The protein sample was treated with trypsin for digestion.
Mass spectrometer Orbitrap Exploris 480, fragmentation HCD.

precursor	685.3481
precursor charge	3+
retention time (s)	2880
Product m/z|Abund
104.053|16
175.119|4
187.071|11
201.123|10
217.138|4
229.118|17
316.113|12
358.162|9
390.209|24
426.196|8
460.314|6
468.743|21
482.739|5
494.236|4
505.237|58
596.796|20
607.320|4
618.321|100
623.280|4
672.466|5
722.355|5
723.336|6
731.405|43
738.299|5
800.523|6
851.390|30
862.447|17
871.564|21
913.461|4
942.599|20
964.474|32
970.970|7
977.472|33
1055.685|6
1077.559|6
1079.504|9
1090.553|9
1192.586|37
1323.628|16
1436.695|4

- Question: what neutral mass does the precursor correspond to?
  The neutral mass is 2053.022 Da, from (m/z − 1.00728) × 3.

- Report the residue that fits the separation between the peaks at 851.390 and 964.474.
  Delta = 113.084; match: leucine or isoleucine (L/I) (residue mass 113.084).

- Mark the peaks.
  175.119 y1; 390.209 y3; 505.237 y4; 618.321 y5; 731.405 y6; 862.447 y7; 977.472 y8; 1090.553 y9; 913.461 y15^2; 970.970 y16^2; 229.118 b2; 358.162 b3; 723.336 b6; 851.390 b7; 426.196 b7^2; 964.474 b8; 482.739 b8^2; 1077.559 b9; 1192.586 b10; 596.796 b10^2; 1323.628 b11; 201.123 a2; 494.236 internal IDHQ; 104.053 Imm-M

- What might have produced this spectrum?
  1) LDEIDHQILDMLIDNTR: 99%

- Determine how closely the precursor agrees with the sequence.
  The calculated m/z equals 685.3456; accordingly, the error equals +3.6 ppm.